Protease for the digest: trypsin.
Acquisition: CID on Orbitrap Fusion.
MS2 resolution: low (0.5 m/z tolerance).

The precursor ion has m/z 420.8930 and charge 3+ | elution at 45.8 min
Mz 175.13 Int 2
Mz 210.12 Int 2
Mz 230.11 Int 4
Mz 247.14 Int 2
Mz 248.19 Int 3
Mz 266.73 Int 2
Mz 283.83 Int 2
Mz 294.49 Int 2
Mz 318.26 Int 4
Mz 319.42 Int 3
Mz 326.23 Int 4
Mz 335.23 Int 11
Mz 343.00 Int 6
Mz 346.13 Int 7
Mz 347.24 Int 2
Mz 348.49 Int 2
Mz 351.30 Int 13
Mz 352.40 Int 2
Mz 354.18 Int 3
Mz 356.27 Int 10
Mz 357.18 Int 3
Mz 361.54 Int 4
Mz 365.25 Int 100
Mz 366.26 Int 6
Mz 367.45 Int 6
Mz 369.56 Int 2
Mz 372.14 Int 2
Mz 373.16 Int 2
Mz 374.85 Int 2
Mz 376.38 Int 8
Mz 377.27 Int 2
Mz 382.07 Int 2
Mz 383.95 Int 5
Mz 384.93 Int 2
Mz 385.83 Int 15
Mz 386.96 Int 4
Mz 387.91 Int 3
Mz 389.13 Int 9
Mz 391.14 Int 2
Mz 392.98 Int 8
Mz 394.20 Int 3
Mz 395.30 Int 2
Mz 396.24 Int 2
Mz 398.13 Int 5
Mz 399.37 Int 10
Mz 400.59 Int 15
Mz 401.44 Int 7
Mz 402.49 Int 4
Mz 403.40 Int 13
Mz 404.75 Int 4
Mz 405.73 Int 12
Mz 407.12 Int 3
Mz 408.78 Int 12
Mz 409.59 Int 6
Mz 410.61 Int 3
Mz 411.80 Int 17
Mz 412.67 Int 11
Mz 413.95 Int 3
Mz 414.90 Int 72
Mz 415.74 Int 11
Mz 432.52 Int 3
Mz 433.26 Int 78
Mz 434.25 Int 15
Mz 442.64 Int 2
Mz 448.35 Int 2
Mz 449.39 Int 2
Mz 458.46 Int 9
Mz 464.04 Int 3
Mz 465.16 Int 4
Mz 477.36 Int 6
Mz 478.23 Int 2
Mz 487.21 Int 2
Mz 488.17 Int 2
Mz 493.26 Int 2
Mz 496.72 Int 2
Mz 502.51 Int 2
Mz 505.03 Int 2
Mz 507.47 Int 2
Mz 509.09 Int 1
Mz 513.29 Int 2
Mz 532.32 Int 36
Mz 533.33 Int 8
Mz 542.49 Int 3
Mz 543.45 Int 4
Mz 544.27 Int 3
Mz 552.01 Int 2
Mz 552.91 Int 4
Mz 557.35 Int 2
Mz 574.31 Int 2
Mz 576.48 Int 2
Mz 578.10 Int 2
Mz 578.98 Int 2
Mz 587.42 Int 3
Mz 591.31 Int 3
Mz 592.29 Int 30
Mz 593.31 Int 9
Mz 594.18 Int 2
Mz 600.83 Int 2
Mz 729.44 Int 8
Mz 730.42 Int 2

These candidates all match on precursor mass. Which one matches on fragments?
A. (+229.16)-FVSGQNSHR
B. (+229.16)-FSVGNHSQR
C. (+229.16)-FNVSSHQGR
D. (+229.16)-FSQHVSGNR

Final answer: D, (+229.16)-FSQHVSGNR. Matched b and y fragment ions: 7 for A, 6 for B, 5 for C and 17 for D.

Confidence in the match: almost certain, 99%
Ions assigned: y6 2+ (335.23), y3 (346.13), b4-H2O 2+ (356.27), b4 2+ (365.25), y7 2+ (399.37), b5-H2O 2+ (405.73), y4 (433.26), y4 13C (434.25), b6 2+ (458.46), y5 (532.32), y5 13C (533.33), b3 (592.29), b3 13C (593.31), b4 (729.44), b4 13C (730.42)